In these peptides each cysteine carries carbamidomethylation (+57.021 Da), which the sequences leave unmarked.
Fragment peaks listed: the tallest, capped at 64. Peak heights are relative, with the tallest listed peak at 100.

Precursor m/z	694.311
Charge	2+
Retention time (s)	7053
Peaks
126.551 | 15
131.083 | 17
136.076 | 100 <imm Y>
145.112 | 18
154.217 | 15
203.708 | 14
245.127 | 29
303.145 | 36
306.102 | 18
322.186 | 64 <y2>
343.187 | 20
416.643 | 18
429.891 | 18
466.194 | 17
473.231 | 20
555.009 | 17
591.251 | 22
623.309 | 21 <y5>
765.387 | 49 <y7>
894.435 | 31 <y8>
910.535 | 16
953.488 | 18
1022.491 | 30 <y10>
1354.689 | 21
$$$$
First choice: DSYGAEAASVDFR
P(correct): 0.90
Theoretical neutral mass: 1386.6052 Da
Backbone bonds with an ion: 5 of 12
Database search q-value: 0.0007
From protein: Serpin domain-containing protein (LOC112295717, A9U199)
Species: Physcomitrium patens
Stretches of unproven order: D1-Y3, G4-A5, S9-D11, F12-R13

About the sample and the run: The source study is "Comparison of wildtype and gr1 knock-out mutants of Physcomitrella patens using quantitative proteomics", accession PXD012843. The biological material was derived from Physcomitrium patens. Sample details: material: protonema; treatment: low light; mixed genotypes: wild type background (plastid roGFP2 sensor line) and gr1 knockout. The digestion used trypsin. Peptides were fragmented with HCD and the spectra were recorded on Q Exactive.